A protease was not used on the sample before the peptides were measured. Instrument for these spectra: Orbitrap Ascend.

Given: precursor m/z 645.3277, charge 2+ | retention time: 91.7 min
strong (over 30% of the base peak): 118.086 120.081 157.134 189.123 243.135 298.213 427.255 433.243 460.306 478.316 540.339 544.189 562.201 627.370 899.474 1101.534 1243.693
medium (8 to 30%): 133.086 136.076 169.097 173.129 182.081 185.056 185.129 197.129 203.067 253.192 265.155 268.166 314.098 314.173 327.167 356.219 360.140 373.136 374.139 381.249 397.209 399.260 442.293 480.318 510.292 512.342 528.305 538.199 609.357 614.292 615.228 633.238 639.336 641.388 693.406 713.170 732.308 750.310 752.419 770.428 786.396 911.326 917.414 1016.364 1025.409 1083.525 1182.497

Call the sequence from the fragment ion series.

Precursor neutral mass is 1288.641 Da (m/z 645.3277, charge state 2+).

y series, read from the C-terminus, beginning at water plus a proton (19.018):
y1 118.086: +99.068 = V
y2 189.123: +71.037 = A
y ion 750.310: +561.187 = a gap, not read here
Intact peptide (MH+) less the final y ion: 539.34 = a gap, not read here

b ladder, read from the N-terminal end, beginning with a proton (1.007):
b2 185.129: +184.122 = a gap that may be A + L/I (this step gives no order)
b3 298.213: +113.084 = L/I
b4 427.255: +129.042 = E
b5 540.339: +113.084 = L/I
b6 641.388: +101.049 = T
b7 770.428: +129.040 = E
b8 899.474: +129.046 = E
b10 1101.534: +202.060 = a gap that may be A + M, or C + V, or D + S (this step gives no order)
MH+ - H2O - last b ion: 170.10 = a gap that may be A + V, or G + L/I (this step gives no order)

So far the sequence reads <gap 184.122>LELTEE<gap 202.060>AV, with masses in place of the unread parts. I and L are not distinguished.

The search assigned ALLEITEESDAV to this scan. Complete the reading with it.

Gap 184.122 -> AL (184.121)
Gap 202.060 -> SD (202.059)
Peptide mass: 1288.640 Da (calculated).

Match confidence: 0.99
Peak identities:
118.086 → y1
157.134 → a2
185.129 → b2
189.123 → y2
298.213 → b3
356.219 → int(LLE)
360.140 → int(TEE)
399.260 → a4
427.255 → b4
512.342 → a5
540.339 → b5
641.388 → b6
732.308 → y7-18
750.310 → y7
752.419 → b7-18
770.428 → b7
899.474 → b8
1083.525 → b10-18
1101.534 → b10